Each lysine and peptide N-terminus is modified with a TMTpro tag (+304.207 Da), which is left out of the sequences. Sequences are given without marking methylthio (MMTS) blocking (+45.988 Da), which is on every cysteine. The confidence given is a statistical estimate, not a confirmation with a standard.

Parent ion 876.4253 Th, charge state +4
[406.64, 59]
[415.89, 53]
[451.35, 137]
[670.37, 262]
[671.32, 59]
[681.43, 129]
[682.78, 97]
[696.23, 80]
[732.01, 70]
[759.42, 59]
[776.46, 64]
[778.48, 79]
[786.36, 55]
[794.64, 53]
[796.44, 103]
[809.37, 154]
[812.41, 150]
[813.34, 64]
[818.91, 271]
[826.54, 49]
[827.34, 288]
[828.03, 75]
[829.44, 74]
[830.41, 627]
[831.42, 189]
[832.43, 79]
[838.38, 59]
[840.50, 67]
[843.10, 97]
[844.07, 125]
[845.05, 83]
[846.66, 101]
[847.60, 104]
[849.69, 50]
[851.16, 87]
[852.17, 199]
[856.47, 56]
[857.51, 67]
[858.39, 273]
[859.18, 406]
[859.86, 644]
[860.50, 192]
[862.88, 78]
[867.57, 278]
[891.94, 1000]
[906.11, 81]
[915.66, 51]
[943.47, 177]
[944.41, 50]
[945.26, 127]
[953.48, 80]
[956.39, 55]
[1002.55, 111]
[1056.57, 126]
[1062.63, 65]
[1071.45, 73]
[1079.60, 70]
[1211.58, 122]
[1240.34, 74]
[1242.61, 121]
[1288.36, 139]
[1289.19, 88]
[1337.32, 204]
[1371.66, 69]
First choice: SEHTAPPPEEPTDKS[Phospho]PEAEDPLGVER
Confidence in the match: 0.60
Neutral mass: 3501.672 Da
Peak annotations:
[406.64, 59] [?]
[415.89, 53] [b5++]
[451.35, 137] [?]
[670.37, 262] [y6]
[671.32, 59] [y6 13C]
[681.43, 129] [?]
[682.78, 97] [?]
[696.23, 80] [?]
[732.01, 70] [?]
[759.42, 59] [b4]
[776.46, 64] [?]
[778.48, 79] [?]
[786.36, 55] [?]
[794.64, 53] [?]
[796.44, 103] [?]
[809.37, 154] [?]
[812.41, 150] [b5-H2O]
[813.34, 64] [b5-H2O 13C]
[818.91, 271] [?]
[826.54, 49] [?]
[827.34, 288] [y19+++]
[828.03, 75] [?]
[829.44, 74] [?]
[830.41, 627] [b5]
[831.42, 189] [b5 13C]
[832.43, 79] [?]
[838.38, 59] [?]
[840.50, 67] [?]
[843.10, 97] [?]
[844.07, 125] [?]
[845.05, 83] [?]
[846.66, 101] [?]
[847.60, 104] [?]
[849.69, 50] [?]
[851.16, 87] [?]
[852.17, 199] [prec-H3PO4++++]
[856.47, 56] [?]
[857.51, 67] [?]
[858.39, 273] [?]
[859.18, 406] [?]
[859.86, 644] [y20+++]
[860.50, 192] [?]
[862.88, 78] [?]
[867.57, 278] [?]
[891.94, 1000] [y21+++]
[906.11, 81] [y13++]
[915.66, 51] [?]
[943.47, 177] [?]
[944.41, 50] [?]
[945.26, 127] [?]
[953.48, 80] [?]
[956.39, 55] [?]
[1002.55, 111] [?]
[1056.57, 126] [?]
[1062.63, 65] [y16++]
[1071.45, 73] [?]
[1079.60, 70] [?]
[1211.58, 122] [y11]
[1240.34, 74] [?]
[1242.61, 121] [?]
[1288.36, 139] [y21-H3PO4++ or y20++]
[1289.19, 88] [?]
[1337.32, 204] [y21++]
[1371.66, 69] [?]

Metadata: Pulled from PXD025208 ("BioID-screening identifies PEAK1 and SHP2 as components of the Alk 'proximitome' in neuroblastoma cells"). The sample is from Homo sapiens. The sample: strain: neuroblastoma cell line expressing inducible ALK-BirA*; material: cells; extract: streptavidin pull-down of biotinylated proteins. Proteins were proteolysed with trypsin. The instrument was Orbitrap Fusion Lumos, and the fragmentation method was CID. The fragment scans are low resolution (about ±0.5 m/z).